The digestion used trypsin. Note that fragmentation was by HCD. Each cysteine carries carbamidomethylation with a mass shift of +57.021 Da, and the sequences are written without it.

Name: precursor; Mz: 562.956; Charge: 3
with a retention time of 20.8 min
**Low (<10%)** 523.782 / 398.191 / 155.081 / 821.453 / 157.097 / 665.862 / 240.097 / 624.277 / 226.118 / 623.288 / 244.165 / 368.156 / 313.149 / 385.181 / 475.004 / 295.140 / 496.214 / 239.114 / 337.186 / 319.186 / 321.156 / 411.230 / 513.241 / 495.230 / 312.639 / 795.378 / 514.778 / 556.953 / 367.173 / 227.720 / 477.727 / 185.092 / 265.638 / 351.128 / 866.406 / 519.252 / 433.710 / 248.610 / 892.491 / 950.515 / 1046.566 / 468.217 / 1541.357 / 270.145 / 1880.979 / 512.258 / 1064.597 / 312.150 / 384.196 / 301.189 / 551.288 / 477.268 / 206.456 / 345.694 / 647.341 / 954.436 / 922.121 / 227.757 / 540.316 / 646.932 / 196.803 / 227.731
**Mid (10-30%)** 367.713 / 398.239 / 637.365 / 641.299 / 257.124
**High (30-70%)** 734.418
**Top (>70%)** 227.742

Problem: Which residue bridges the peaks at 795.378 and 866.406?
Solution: Observed difference: 71.028. Matching residue: alanine (A). Residue mass: 71.037.

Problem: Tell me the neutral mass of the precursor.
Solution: M = (m/z − 1.00728) × 3 = 1685.846 Da.

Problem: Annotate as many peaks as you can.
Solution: y2 244.17, y3 301.19, y4 398.24, y6 540.32, y7 637.37, y7++ 319.19, y8 734.42, y8++ 367.71, y9 821.45, y9++ 411.23, y10 892.49, y12 1046.57, y12++ 523.78, b2 257.12, b3 385.18, b4 513.24, b5 641.30, b7 795.38, b8 866.41, y12-H2O++ 514.78, b2-H2O 239.11, b2-NH3 240.10, b3-H2O 367.17, b3-NH3 368.16, b4-H2O 495.23, b4-NH3 496.21, b5-H2O 623.29, b5-NH3 624.28, precursor-H2O+++ 556.95, int. PG 155.08, int. SP-CO 157.10, int. SP 185.09, int. QP 226.12, int. PGAS 313.15, int. PPAA 337.19

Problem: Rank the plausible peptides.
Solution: QQQQQPGASPPAAPGPK [near certain]